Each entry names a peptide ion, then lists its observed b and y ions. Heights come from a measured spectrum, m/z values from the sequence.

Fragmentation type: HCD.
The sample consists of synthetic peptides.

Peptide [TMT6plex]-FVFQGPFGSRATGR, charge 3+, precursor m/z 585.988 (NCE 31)
175.12/49.1 y1
232.14/7.0 y2
324.18/1.8 y6^2+
333.19/7.0 y3
352.69/8.8 y7^2+
377.24/43.8 b1
404.23/28.1 y4
474.75/14.0 y9^2+
476.31/68.4 b2
503.26/19.3 y10^2+
567.29/17.5 y11^2+
623.38/71.9 b3
640.83/49.1 y12^2+
676.87/15.8 b10^2+
690.36/82.5 y13^2+
704.38/3.5 y7
712.39/3.5 b11^2+
751.43/57.9 b4
762.91/8.8 b12^2+
791.42/86.0 b13^2+
808.46/100.0 b5
948.50/3.5 y9
1005.52/5.3 y10
1052.58/5.3 b7

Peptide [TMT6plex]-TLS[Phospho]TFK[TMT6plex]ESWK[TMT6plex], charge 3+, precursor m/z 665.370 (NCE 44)
331.22/94.0 b1
376.28/100.0 y1
444.30/33.0 b2
562.36/34.0 y2
568.35/9.0 y5^2+
641.88/4.0 y6^2+
649.39/45.0 y3
692.41/4.0 y7^2+
778.43/32.0 y4

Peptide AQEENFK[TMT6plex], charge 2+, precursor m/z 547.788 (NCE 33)
200.10/72.0 b2
329.15/18.0 b3
376.28/100.0 y1
523.34/57.0 y2
637.39/66.0 y3
766.43/49.0 y4
895.47/83.0 y5

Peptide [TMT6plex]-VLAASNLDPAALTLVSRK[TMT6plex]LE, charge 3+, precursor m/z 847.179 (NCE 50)
329.24/100.0 b1
442.32/76.0 b2
513.36/82.0 b3
584.40/48.0 b4
618.40/11.0 y3
671.43/24.0 b5
763.98/2.0 y12^2+
774.50/2.0 y4
785.47/24.0 b6
861.54/3.0 y5
898.56/4.0 b7
960.60/3.0 y6
1013.58/15.0 b8
1073.69/2.0 y7
1174.74/3.0 y8
1287.82/2.0 y9
1358.86/2.0 y10
1429.89/1.0 y11
1526.95/5.0 y12

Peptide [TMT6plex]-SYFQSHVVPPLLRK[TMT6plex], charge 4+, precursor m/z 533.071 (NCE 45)
317.20/38.0 b1
323.23/3.0 y3^2+
376.28/78.0 y1
428.30/12.0 y5^2+
476.83/100.0 y6^2+
480.27/82.0 b2
490.25/16.0 b6^2+
526.36/24.0 y7^2+
532.38/43.0 y2
539.78/5.0 b7^2+
575.90/12.0 y8^2+
585.34/4.0 b13^3+
627.33/56.0 b3
755.39/48.0 b4
842.42/38.0 b5
855.60/24.0 y5
952.65/42.0 y6
1051.72/7.0 y7
1150.79/4.0 y8

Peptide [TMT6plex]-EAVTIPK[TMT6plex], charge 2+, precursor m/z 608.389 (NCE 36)
359.21/23.0 b1
376.28/14.0 y1
430.25/23.0 b2
473.33/100.0 y2
529.32/24.0 b3
586.41/9.0 y3
630.37/38.0 b4
687.46/18.0 y4
743.45/37.0 b5
786.53/4.0 y5
857.57/12.0 y6

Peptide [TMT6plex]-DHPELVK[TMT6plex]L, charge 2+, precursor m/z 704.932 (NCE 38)
345.20/100.0 b1
354.68/2.0 b4^2+
464.31/3.0 y6^2+
482.26/62.0 b2
489.36/32.0 y2
532.84/4.0 y7^2+
579.31/2.0 b3
588.43/16.0 y3
639.38/10.0 b7^2+
701.51/15.0 y4
708.35/14.0 b4
821.44/11.0 b5
830.55/7.0 y5
920.50/9.0 b6
927.61/49.0 y6
1064.67/8.0 y7